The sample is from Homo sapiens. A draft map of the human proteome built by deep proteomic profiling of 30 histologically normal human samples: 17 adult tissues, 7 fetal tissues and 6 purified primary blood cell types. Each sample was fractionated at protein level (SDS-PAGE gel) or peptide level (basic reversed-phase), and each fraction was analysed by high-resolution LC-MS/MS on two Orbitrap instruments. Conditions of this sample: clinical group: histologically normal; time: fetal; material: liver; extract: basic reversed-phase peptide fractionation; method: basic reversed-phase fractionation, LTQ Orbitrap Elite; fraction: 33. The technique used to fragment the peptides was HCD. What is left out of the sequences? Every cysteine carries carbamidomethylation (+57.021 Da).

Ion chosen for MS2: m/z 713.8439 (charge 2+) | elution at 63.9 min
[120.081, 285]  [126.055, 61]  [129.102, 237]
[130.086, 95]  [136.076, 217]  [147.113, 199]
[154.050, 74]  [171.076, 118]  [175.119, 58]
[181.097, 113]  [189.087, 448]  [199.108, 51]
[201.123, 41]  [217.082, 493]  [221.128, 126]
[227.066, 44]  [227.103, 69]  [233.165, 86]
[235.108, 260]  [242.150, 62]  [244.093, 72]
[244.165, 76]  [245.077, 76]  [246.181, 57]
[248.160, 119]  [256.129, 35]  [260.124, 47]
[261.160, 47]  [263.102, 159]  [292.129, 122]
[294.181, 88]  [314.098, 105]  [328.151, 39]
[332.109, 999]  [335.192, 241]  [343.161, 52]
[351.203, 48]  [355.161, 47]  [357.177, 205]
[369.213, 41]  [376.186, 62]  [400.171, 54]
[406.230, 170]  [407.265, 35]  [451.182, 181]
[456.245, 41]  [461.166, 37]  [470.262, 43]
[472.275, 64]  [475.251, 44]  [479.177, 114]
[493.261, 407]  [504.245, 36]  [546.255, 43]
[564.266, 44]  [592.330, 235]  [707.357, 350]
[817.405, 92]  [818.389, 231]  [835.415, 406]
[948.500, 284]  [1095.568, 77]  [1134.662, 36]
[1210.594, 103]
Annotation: 120.081 imm. F | 129.102 y1-H2O | 130.086 y1-NH3 | 147.113 y1 | 189.087 a2 | 217.082 b2 | 227.066 int(ED-H2O) | 233.165 int(FL-CO) | 235.108 int(DF-CO) | 242.150 int(LQ) | 244.093 int(QD) | 245.077 int(ED) | 248.160 y2 | 260.124 int(AST) | 261.160 int(FL) | 263.102 int(DF) | 314.098 b3-H2O | 332.109 b3 | 335.192 y3 | 343.161 int(QDV) | 357.177 int(LQD) | 376.186 int(DFL) | 406.230 y4 | 451.182 a4 | 456.245 int(LQDV) | 461.166 b4-H2O | 475.251 y5-H2O | 479.177 b4 | 493.261 y5 | 504.245 int(DFLQ) | 592.330 y6 | 707.357 y7 | 817.405 y8-H2O | 818.389 y8-NH3 | 835.415 y8 | 948.500 y9 | 1095.568 y10 | 1210.594 y11
Best candidate: SEDFLQDVSASTK [99%]
Share of listed intensity explained: 80%
Protein match: Poly [ADP-ribose] polymerase 1 (PARP1, P09874)
Position in protein: 455-467
Species: Homo sapiens
Precursor neutral mass: 1425.673 Da